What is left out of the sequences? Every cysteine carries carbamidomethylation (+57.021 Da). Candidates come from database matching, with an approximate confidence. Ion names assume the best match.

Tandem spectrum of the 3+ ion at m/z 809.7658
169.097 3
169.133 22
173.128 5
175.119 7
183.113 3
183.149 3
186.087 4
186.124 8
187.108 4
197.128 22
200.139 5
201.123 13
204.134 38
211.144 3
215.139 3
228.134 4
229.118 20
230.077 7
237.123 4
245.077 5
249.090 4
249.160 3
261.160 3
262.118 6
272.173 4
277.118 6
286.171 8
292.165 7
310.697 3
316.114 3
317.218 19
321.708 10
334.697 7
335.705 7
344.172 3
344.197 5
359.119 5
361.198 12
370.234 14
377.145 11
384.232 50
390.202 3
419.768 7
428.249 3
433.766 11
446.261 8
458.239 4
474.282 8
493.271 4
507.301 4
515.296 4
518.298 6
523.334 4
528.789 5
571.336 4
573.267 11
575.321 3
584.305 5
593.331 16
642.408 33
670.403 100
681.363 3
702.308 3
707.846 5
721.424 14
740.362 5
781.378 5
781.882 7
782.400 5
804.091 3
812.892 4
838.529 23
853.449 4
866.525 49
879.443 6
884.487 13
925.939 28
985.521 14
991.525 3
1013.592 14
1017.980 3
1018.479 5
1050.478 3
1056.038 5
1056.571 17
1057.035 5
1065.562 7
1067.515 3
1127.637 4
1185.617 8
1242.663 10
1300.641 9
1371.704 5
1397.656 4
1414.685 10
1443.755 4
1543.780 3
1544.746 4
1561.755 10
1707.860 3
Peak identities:
204.134: y2 +GK
317.218: y3 +I
446.261: y4 +E
593.331: y5 +F
721.424: y6 +K
884.487: y7 +Y
493.271: y8(2+) +T
1056.571: y9 +A
528.789: y9(2+)
1185.617: y10 +E
1300.641: y11 +D
1414.685: y12 +N
707.846: y12(2+)
1561.755: y13 +F
781.378: y13(2+)
879.443: y15(2+) +PV
361.198: b3 +FGR
474.282: b4 +L
571.336: b5 +P
286.171: b5(2+)
670.403: b6 +V
335.705: b6(2+)
384.232: b7(2+) +P
866.525: b8 +V
433.766: b8(2+)
1013.592: b9 +F
507.301: b9(2+)
1127.637: b10 +N
1242.663: b11 +D
1371.704: b12 +E
1543.780: b14 +AT
1056.038: b18(2+)
186.124: y2-H2O
187.108: y2-NH3
428.249: y4-H2O
575.321: y5-H2O
584.305: y10-H2O(2+)
1397.656: y12-NH3
344.172: b3-NH3
642.408: a6
838.529: a8
804.091: precursor-NH3(3+)
169.133: internal PV-CO
183.149: internal LP-CO
197.128: internal PV
211.144: internal LP
230.077: internal ND
245.077: internal DE
262.118: internal FN
277.118: internal FE
292.165: internal YK
316.114: internal DEA
344.197: internal PVF
359.119: internal NDE
377.145: internal FND
390.202: internal FEI
458.239: internal PVFN
518.298: internal KFEI
573.267: internal PVFND
702.308: internal PVFNDE
781.882: y13(2+) 13C
Assignment: FGRLPVPVFNDEATYKFEIGK (99%)
Precursor mass error: +5.0 ppm
Matched intensity: 75%
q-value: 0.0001
Protein match: 1-deoxy-D-xylulose-5-phosphate synthase (dxs_1, C7GFA2)
Residues: 165-185
Neutral mass: 2426.276 Da

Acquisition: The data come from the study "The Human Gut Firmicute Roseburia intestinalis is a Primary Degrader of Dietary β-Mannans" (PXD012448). In terms of species, the sample is from Roseburia intestinalis L1-82. For digestion, trypsin was used. Setup: Q Exactive, HCD.